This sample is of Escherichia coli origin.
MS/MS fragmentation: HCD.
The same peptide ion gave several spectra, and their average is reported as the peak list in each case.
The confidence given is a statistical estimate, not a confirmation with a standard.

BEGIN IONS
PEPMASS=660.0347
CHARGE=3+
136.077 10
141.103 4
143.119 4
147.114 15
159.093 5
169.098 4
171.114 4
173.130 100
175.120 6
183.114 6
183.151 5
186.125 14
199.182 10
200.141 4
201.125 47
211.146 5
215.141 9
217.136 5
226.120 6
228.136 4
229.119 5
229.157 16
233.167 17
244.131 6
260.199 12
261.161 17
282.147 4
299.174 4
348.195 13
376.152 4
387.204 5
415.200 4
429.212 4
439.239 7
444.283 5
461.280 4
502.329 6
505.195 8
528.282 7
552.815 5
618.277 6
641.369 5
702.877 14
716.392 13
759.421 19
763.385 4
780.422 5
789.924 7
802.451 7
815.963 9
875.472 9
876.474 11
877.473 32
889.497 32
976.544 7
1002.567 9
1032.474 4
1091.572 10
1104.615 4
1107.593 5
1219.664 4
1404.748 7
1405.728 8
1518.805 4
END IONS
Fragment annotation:
* 136.077 = imm. Y
* 143.119 = int. IG-CO
* 147.114 = y1
* 171.114 = int. IG
* 173.130 = a2
* 183.114 = b2-H2O
* 200.141 = int. AK
* 201.125 = b2
* 228.136 = int. IGG
* 233.167 = int. FL-CO
* 244.131 = int. KD
* 260.199 = y2
* 261.161 = int. FL
* 299.174 = int. IGGA
* 348.195 = b3
* 376.152 = int. PYD
* 439.239 = y7++
* 461.280 = b4
* 502.329 = y4
* 505.195 = int. PYDE
* 618.277 = int. PYDEI
* 702.877 = y13++
* 780.422 = y6
* 815.963 = y15++
* 877.473 = y7
* 889.497 = y16++
* 976.544 = y8
* 1002.567 = b10
* 1091.572 = y9
* 1219.664 = y10
* 1404.748 = y13
Peptide call: TVFLIGGAKDVPYDEIIK
Match confidence: 99%
Molecular formula: C93H148N20O27
Theoretical neutral mass: 1977.0823 Da
Backbone bonds with an ion: 12 of 17
Order not shown by the fragments: T1-V2, G6-A8, Y13-D14, E15-I16